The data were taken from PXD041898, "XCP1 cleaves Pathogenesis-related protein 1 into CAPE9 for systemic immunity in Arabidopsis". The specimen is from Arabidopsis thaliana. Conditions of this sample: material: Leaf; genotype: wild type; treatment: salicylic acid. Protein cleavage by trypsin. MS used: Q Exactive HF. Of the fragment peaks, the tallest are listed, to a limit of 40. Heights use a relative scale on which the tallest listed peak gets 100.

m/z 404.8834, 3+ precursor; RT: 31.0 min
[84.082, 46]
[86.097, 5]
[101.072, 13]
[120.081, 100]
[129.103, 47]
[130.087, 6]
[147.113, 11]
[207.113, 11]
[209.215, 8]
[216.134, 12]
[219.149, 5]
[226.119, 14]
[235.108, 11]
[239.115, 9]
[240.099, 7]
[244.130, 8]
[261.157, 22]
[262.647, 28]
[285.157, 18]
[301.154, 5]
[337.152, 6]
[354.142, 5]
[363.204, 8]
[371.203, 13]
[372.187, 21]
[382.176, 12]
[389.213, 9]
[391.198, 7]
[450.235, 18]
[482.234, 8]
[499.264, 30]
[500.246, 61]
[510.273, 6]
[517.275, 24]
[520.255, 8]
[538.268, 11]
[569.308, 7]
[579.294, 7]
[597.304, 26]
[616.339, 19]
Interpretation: SKSFFVQQNK
Estimated probability: 99%
Molecular formula: C55H85N15O16; Share of listed intensity explained: 82%; Bond coverage: 7 of 9; Species: Arabidopsis thaliana; Termini: one end was not made by the enzyme
Peak labels: 84.082 is immonium K-NH3; 101.072 is immonium Q; 120.081 is immonium F; 129.103 is y1-H2O; 130.087 is y1-NH3; 147.113 is y1; 207.113 is SF-CO internal; 216.134 is b2; 235.108 is SF internal; 244.130 is y2-NH3; 261.157 is y2; 285.157 is b3-H2O; 363.204 is KSF internal; 371.203 is y3-H2O; 372.187 is y3-NH3; 382.176 is SFF internal; 389.213 is y3; 450.235 is b4; 499.264 is y8 2+; 500.246 is y4-NH3; 510.273 is KSFF internal; 517.275 is y4; 569.308 is a5; 579.294 is b5-H2O; 597.304 is b5; 616.339 is y5